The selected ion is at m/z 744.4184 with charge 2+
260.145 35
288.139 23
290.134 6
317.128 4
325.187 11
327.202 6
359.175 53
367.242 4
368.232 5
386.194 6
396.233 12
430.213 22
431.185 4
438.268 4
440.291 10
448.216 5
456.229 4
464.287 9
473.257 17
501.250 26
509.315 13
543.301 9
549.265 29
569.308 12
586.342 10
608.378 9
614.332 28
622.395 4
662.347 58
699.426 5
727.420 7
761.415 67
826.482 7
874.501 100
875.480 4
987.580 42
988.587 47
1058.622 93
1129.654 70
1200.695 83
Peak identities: y4 at 448.216 | y5 +T at 549.265 | y6 +L at 662.347 | y7 +V at 761.415 | y8 +I at 874.501 | y9 +L at 987.580 | y10 +A at 1058.622 | y11 +A at 1129.654 | y12 +A at 1200.695 | b2 +C(pam)L at 288.139 | b3 +A at 359.175 | b4 +A at 430.213 | b5 +A at 501.250 | b6 +L at 614.332 | b7 +I at 727.420 | b8 +V at 826.482 | y4-NH3 at 431.185 | a2 at 260.145 | a5 at 473.257 | a6 at 586.342 | a7 at 699.426 | internal LAAA at 327.202 | y9 M+1 at 988.587
Top hit: C(pam)LAAALIVLTESGR
Probability: 99%
Modifications: propionamide on C1
Elemental formula: C64H114N18O20S
Intensity explained: 87%
Residues the ladder does not order: C1-L2, E11-R14

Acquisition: The specimen is from Homo sapiens. Sample conditions: material: cerebral cortex; clinical group: Alzheimer disease; extract: sarkosyl-insoluble fraction. The peptides result from digestion with trypsin. Spectra were acquired on timsTOF Pro.